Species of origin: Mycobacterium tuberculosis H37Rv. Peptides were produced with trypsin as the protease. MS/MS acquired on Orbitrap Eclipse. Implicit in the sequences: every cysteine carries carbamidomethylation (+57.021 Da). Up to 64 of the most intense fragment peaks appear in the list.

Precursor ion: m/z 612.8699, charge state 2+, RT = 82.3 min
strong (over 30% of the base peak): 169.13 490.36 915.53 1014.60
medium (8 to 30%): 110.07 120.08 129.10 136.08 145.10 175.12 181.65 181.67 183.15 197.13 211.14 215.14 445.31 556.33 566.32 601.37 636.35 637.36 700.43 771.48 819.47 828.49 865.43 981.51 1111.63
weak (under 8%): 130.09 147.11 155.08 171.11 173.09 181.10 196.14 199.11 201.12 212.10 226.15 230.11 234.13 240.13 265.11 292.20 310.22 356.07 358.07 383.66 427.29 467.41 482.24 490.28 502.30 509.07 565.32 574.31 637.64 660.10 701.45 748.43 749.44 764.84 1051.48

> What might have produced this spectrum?
LPVSGAVVLVDR (confident)

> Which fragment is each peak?
169.13	internal PV-CO
171.11	internal AV
175.12	y1
183.15	a2
197.13	internal PV
211.14	b2
292.20	b3-H2O
310.22	b3
502.30	y4
556.33	y11++
601.37	y5
700.43	y6
771.48	y7
828.49	y8
915.53	y9
1014.60	y10